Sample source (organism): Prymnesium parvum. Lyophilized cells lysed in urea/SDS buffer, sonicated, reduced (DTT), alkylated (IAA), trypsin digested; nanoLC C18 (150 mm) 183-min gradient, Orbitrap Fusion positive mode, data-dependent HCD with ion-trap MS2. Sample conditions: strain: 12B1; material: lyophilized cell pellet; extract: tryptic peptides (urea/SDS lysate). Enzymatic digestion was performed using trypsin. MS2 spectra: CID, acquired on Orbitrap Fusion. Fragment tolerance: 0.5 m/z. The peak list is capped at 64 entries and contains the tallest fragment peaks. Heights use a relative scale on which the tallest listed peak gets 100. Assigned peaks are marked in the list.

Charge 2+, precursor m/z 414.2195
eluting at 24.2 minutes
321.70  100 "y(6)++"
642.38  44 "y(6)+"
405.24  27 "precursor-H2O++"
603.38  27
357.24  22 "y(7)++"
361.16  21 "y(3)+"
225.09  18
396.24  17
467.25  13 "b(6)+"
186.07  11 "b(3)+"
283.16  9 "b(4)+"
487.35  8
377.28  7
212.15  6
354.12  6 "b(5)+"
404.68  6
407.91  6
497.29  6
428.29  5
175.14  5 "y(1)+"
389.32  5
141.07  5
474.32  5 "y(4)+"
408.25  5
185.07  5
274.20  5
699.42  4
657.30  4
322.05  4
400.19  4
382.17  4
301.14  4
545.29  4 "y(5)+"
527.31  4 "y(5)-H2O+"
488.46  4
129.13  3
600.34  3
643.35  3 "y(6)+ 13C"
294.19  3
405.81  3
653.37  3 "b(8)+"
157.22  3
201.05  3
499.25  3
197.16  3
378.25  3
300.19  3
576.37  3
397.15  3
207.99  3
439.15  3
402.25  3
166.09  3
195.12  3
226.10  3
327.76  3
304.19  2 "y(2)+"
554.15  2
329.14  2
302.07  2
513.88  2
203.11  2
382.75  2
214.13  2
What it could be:
1. GGAPALGER [confident]
Elemental formula: C34H58N12O12 | Bonds covered: 7 of 8 | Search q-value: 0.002 | Protein's organism: Prymnesium parvum | Precursor neutral mass: 826.424 Da | Stretches of unproven order: none